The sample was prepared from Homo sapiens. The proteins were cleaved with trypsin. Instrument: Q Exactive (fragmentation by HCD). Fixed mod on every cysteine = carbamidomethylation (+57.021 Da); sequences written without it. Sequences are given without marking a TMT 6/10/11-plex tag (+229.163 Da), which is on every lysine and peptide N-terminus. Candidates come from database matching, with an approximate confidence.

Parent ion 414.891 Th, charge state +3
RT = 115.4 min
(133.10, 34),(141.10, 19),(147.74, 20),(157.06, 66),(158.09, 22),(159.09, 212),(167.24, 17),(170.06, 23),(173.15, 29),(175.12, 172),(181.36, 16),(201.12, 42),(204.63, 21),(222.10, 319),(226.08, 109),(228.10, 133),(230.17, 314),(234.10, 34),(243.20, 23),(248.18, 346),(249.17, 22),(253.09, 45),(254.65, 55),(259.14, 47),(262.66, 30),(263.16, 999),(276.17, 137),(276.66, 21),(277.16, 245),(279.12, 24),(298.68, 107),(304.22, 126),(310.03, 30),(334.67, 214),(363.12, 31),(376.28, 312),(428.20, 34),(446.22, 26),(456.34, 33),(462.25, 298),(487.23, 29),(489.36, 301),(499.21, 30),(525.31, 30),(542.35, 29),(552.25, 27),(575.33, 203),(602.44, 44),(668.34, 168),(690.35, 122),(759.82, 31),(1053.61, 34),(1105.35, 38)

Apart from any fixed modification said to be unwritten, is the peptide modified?
The answer is no.

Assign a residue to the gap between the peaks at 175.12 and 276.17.
The match is threonine (T): gap 101.05, residue mass 101.05.

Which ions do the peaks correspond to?
mz,ion
230.17,intact tag
462.25,y3
277.16,b2(2+)
334.67,b3(2+)
159.09,immonium W
575.33,y4
175.12,y1
668.34,b3
276.17,y2
690.35,y5
259.14,y2-NH3
525.31,a2
158.09,y1-NH3

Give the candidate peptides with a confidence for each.
WHDIWTR (secure)